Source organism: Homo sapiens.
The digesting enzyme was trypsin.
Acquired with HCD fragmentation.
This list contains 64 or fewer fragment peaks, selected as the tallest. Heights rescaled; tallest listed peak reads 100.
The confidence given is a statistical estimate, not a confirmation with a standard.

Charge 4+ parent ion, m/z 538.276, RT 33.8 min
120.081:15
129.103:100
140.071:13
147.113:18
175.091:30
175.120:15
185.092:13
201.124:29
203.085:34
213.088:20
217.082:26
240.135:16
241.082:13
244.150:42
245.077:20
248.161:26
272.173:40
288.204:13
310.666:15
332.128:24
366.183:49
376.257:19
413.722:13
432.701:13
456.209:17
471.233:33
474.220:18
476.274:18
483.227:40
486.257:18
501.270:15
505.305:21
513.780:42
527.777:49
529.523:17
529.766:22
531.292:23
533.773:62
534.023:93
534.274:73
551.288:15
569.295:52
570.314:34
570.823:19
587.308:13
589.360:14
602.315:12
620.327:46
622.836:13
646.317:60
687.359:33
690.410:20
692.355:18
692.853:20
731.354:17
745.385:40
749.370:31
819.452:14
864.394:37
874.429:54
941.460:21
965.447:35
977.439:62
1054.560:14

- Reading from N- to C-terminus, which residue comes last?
  K, that is, lysine.

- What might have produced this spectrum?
  ETDKIKEDILTDEDEKTK
Probability: 0.99
Other contenders: -

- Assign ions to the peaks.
  147.113 -> y1, 248.161 -> y2, 376.257 -> y3, 505.305 -> y4, 620.327 -> y5, 310.666 -> y5²⁺, 749.370 -> y6, 864.394 -> y7, 432.701 -> y7²⁺, 965.447 -> y8, 483.227 -> y8²⁺, 474.220 -> b4, 587.308 -> b5, 129.103 -> y1-H2O, 244.150 -> y4-H2O²⁺, 731.354 -> y6-H2O, 366.183 -> y6-H2O²⁺, 213.088 -> b2-H2O, 456.209 -> b4-H2O, 569.295 -> b5-H2O, 413.722 -> b7-H2O²⁺, 941.460 -> b8-H2O, 471.233 -> b8-H2O²⁺, 527.777 -> b9-H2O²⁺, 692.355 -> b12-H2O²⁺, 692.853 -> b12-NH3²⁺, 533.773 -> precursor-H2O⁴⁺, 534.023 -> precursor-NH3⁴⁺, 217.082 -> internal TD, 245.077 -> internal ED, 486.257 -> internal IKED, 534.274 -> precursor-NH3⁴⁺+i

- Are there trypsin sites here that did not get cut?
  3 in total, after K4, K6 and K16.

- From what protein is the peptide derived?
  UDP-glucose:glycoprotein glucosyltransferase 2 (UGGT2, Q9NYU1), residues 1190 to 1207.

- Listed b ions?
  b4 and b5.

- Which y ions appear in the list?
  y1, y2, y3, y4, y5, y6, y7 and y8.